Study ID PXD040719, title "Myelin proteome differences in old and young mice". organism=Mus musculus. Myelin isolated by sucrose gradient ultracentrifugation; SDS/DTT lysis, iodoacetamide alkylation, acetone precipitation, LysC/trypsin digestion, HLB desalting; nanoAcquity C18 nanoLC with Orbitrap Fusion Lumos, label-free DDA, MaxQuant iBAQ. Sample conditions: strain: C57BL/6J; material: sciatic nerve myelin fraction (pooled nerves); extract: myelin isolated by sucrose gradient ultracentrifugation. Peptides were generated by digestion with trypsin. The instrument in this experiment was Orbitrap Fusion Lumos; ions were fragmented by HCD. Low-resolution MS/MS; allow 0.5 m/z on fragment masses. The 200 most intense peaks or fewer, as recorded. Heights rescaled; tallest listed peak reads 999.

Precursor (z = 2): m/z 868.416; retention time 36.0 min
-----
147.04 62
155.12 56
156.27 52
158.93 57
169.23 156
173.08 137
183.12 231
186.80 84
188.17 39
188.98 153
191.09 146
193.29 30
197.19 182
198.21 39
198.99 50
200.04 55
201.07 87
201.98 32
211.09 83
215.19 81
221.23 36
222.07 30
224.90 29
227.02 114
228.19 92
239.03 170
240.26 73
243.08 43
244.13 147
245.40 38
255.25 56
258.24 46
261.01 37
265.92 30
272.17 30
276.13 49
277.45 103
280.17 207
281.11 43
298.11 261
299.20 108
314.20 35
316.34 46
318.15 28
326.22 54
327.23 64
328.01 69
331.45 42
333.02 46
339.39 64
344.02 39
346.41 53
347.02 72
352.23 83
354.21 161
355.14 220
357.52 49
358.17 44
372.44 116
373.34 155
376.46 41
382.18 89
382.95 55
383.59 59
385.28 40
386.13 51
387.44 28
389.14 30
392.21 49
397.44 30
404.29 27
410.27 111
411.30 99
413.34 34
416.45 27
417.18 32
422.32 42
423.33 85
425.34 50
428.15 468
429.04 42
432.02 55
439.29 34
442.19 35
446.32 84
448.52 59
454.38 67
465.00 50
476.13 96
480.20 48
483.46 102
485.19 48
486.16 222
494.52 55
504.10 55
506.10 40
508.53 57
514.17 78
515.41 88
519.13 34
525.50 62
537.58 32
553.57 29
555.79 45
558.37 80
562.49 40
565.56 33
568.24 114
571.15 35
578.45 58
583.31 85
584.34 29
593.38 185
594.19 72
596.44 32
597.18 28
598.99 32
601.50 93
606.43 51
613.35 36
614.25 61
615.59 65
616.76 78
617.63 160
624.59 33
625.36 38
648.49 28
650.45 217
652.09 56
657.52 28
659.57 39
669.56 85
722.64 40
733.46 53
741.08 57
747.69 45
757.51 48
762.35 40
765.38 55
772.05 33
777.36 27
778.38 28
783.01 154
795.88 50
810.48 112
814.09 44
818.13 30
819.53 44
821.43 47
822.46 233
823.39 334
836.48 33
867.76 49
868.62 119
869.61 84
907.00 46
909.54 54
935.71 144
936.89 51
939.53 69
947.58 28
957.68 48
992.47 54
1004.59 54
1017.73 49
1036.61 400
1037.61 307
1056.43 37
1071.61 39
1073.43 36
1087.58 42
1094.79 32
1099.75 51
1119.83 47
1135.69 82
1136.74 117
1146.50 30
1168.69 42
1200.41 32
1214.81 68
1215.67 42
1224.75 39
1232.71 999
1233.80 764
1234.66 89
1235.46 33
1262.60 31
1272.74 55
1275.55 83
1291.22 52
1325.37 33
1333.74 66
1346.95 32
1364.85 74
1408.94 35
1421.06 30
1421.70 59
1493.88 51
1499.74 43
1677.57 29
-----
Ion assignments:
ion	m/z
y12	1232.71
y12 13C	1233.80
y10	1036.61
y10 13C	1037.61
b3-H2O	298.11
y8	822.46
b2-H2O	183.12
b5-H2O	486.16
b4-H2O	355.14
y6	650.45
y5	593.38
b4	373.34
y9	935.71
a2	173.08
b2	201.07
y3	423.33
b6-H2O	583.31
y11	1135.69
y5 13C	594.19
y7	765.38
y9 13C	936.89
y2	276.13
y2-H2O	258.24
b6-H2O 13C	584.34
Potential peptides:
1. EADGMPVTIGDGGLFEK, confident
Modifications: none | Explained intensity: 32% | Bonds covered: 12 of 16 | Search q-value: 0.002 | Protein: Ciliary neurotrophic factor (Cntf, P51642) | Observed mass: 1734.817 Da | Stretches of unproven order: E1-A2, D3-G4, G13-L14, E16-K17